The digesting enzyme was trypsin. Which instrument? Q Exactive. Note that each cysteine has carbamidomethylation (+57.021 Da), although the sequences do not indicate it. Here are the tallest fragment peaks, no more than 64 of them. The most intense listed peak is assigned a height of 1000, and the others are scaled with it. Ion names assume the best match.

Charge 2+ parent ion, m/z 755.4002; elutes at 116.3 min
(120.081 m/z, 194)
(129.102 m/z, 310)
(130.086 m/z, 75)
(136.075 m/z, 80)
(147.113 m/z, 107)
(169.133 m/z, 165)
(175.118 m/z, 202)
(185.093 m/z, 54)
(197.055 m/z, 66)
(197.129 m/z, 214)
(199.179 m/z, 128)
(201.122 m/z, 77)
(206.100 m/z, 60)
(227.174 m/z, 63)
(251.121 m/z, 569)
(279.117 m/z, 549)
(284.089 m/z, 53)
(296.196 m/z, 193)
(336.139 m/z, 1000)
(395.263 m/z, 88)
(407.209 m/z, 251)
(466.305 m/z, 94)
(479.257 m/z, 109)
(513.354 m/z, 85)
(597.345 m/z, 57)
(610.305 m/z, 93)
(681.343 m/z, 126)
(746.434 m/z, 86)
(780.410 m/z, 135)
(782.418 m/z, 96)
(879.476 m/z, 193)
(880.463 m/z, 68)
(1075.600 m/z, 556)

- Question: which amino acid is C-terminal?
  Lysine, written K.

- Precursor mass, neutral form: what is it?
  From (m/z − 1.00728) × 2 we get 1508.786 Da.

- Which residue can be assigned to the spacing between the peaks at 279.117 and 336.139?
  The step is 57.022; glycine (G) has residue mass 57.021 and matches it.

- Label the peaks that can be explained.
  m/z 147.11: y1
m/z 479.26: y4
m/z 610.31: y5
m/z 681.34: y6
m/z 780.41: y7
m/z 879.48: y8
m/z 1075.60: y10
m/z 279.12: b2
m/z 336.14: b3
m/z 129.10: y1-H2O
m/z 130.09: y1-NH3
m/z 251.12: a2
m/z 169.13: internal VP-CO
m/z 197.13: internal VP
m/z 296.20: internal VPV
m/z 395.26: internal VPVV
m/z 466.31: internal PVVVA
m/z 597.35: internal PVVVAM
m/z 120.08: imm(F)

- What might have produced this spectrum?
  MFGVPVVVAMNAFK, confident